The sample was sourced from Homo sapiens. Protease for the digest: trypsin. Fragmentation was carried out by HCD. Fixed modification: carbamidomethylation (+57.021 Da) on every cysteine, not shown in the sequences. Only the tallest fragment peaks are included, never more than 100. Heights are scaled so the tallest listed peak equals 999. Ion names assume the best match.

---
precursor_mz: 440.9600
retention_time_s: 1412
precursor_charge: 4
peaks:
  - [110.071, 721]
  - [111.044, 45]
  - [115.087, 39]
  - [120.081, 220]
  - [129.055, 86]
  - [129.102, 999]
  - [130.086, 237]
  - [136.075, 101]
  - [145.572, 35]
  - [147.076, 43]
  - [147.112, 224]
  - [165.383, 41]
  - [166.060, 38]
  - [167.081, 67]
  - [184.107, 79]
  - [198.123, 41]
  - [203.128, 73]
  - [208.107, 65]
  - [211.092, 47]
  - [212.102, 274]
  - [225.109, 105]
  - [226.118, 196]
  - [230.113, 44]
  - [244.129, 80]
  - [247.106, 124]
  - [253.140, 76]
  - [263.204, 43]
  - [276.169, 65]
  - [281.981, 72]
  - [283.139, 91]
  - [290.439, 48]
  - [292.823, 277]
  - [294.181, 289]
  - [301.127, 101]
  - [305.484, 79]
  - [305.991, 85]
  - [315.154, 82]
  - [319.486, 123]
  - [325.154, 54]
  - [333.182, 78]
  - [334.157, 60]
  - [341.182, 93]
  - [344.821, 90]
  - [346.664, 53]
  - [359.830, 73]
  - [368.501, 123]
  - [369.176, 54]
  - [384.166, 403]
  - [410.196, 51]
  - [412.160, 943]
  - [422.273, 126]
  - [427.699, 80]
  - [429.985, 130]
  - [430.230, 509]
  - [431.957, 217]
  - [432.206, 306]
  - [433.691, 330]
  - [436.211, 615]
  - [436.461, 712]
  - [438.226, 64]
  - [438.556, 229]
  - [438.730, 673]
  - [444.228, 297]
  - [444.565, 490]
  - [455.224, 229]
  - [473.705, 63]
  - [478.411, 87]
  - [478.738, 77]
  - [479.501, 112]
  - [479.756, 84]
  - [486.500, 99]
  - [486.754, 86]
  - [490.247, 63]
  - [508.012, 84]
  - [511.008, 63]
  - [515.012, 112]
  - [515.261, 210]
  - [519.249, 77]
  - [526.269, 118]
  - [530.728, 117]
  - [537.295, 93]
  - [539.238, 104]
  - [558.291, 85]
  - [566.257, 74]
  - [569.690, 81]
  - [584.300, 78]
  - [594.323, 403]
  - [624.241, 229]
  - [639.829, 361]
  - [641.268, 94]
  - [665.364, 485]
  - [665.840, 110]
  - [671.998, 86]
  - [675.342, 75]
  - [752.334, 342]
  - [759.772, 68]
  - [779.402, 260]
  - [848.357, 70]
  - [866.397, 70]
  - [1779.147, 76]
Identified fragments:
- 110.071: imm(H)
- 120.081: imm(F)
- 129.102: y1-H2O
- 130.086: y1-NH3
- 136.075: imm(Y)
- 147.112: y1
- 184.107: int. PN-CO
- 203.128: y3-NH3^2
- 212.102: int. PN
- 244.129: int. DK
- 276.169: y2-H2O
- 283.139: int. PNA
- 292.823: y8^3
- 294.181: y2
- 301.127: int. YH
- 333.182: y6^2
- 341.182: int. PDK
- 412.160: b3-H2O
- 422.273: y3
- 436.461: parent-H2O^4
- 438.730: y8^2
- 444.565: y12^3
- 455.224: int. KN[Deamidated]PN
- 490.247: y13^3
- 537.295: y4
- 594.323: y5
- 624.241: b5-H2O
- 665.364: y6
- 752.334: b6-H2O
- 779.402: y7
Top hit: EYHPDKN[Deamidated]PNAGDKFK [probable]; else EYHPDKNPNAGDKFK at M+1 [unlikely]
Mods: deamidation on N7; Theoretical neutral mass: 1759.8166 Da; Mass error: -3.2 ppm; Cleavages seen: 10 of 14; Organism: Homo sapiens; Precursor neutral mass: 1759.811 Da